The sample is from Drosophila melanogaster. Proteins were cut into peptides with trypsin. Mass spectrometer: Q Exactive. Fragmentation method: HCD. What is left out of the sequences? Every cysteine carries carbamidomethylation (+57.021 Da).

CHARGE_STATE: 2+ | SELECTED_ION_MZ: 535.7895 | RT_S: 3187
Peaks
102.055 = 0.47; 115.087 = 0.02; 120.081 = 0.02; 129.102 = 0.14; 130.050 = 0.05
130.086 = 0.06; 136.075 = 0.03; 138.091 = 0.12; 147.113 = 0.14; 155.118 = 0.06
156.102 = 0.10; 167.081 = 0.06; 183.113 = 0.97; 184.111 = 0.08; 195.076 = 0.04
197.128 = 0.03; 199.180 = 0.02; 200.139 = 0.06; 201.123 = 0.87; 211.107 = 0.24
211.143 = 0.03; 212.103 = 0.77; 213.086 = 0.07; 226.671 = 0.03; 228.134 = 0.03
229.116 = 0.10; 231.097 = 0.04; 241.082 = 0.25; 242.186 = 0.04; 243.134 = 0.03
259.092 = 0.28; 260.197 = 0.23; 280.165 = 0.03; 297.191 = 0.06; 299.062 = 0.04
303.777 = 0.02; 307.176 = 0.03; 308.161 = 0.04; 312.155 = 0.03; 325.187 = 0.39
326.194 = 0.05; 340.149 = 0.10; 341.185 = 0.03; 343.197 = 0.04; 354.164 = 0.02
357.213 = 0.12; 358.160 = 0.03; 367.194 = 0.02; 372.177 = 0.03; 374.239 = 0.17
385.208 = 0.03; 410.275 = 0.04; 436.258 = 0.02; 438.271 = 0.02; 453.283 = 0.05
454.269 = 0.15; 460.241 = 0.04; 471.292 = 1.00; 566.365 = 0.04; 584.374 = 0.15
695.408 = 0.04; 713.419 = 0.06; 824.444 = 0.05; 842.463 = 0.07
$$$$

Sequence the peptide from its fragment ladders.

Taking the precursor at m/z 535.7895 with its charge of 2+, we get a neutral mass of 1069.564 Da.

The y ladder begins at 19.018 (water plus a proton) and is read from the C-terminus:
y1 147.113: +128.095 = K
y2 260.197: +113.084 = L/I
y3 374.239: +114.042 = N
y4 471.292: +97.053 = P
y5 584.374: +113.082 = L/I
y6 713.419: +129.045 = E
y7 842.463: +129.044 = E
The last y ion falls 228.11 short of MH+, which corresponds to possibly D + L/I, or E + V, or M + P (order not shown)

From a start of one proton (1.007), the b ions read from the N-terminal end:
b2 229.116: +228.109 = possibly D + L/I, or E + V, or M + P (order not shown)
b3 358.160: +129.044 = E

What the steps support is <gap 228.109>EELPNLK; they leave the rest open. Each L may be isoleucine.

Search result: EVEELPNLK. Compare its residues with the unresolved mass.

228.109 Da is EV, whose residues add up to 228.111.
Whole peptide: calculated 1069.566 Da, measured 1069.564.

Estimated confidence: 0.99
Matched peaks: 102.055 a1, 129.102 y1-H2O, 130.086 y1-NH3, 147.113 y1, 200.139 int NL-CO, 201.123 a2, 211.107 b2-H2O, 211.143 int LP, 212.103 int PN, 228.134 int NL, 229.116 b2, 231.097 int EE-CO, 241.082 int EE-H2O, 242.186 y2-H2O, 243.134 int EL, 259.092 int EE, 260.197 y2, 325.187 int LPN, 340.149 b3-H2O, 354.164 int EEL-H2O, 357.213 y6^2, 358.160 b3, 372.177 int EEL, 374.239 y3, 438.271 int LPNL, 453.283 y4-H2O, 454.269 y4-NH3, 471.292 y4, 584.374 y5, 695.408 y6-H2O, 713.419 y6, 824.444 y7-H2O, 842.463 y7